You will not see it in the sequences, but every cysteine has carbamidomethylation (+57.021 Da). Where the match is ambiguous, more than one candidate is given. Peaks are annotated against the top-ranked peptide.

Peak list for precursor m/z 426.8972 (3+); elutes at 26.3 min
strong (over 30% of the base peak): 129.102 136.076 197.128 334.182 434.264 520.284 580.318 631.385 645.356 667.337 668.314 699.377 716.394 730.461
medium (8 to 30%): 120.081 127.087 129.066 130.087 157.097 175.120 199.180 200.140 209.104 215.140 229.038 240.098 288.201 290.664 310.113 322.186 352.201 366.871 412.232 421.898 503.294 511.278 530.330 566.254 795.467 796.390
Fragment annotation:
129.102	y1-H2O
699.377	b6
580.318	y5
334.182	y6^2
290.664	y5^2
796.390	y7
412.232	y3
352.201	b3-H2O
130.087	y1-NH3
240.098	b2-NH3
Top hit: QQLLESPAHQK
Confidence: 0.90
Precursor error: -2.4 ppm
Cleavages seen: 4 of 10
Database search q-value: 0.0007
From protein: Calmodulin-regulated spectrin-associated protein 1 (CAMSAP1, Q5T5Y3)
Residues: 212-222

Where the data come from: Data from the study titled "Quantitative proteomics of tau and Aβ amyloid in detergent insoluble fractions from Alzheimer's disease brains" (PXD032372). The sample was taken from Homo sapiens. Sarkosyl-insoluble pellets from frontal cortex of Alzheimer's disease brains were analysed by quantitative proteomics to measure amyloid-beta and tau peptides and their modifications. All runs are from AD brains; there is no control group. Experimental condition: material: frontal cortex; clinical group: Alzheimer's disease. Enzymatic digestion was performed using trypsin. Recorded with HCD fragmentation (instrument: Orbitrap Eclipse).